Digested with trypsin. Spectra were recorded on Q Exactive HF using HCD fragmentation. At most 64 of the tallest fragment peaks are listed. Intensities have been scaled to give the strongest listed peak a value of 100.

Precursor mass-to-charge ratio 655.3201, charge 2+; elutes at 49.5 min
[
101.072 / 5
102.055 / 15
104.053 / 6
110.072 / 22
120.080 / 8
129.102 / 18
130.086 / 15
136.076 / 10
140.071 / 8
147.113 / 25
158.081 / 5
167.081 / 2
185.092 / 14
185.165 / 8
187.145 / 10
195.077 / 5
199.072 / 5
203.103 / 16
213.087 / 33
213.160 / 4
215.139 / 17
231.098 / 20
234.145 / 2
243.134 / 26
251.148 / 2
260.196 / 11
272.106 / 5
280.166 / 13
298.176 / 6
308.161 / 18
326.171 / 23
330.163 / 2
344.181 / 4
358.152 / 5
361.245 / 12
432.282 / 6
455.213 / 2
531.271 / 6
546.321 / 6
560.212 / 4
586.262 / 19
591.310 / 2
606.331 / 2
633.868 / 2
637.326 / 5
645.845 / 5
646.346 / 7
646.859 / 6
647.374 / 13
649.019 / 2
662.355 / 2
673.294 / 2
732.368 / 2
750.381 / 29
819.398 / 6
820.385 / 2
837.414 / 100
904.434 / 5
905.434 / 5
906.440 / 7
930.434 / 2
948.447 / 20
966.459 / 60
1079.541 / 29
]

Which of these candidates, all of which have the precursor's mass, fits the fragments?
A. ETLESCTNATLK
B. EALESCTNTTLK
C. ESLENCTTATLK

The answer is A. The b and y ion matches total 12 for A, 3 for B and 5 for C.

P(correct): 99%
Assignments:
102.055	a1
129.102	y1-H2O
130.086	y1-NH3
147.113	y1
187.145	int(TL-CO)
203.103	a2
213.087	b2-H2O
215.139	int(TL)
231.098	b2
243.134	int(LE)
260.196	y2
326.171	b3-H2O
344.181	b3
361.245	y3
432.282	y4
455.213	b4-H2O
531.271	y10-H2O++
546.321	y5
647.374	y6
732.368	y7-H2O
750.381	y7
819.398	y8-H2O
820.385	y8-NH3
837.414	y8
948.447	y9-H2O
966.459	y9
1079.541	y10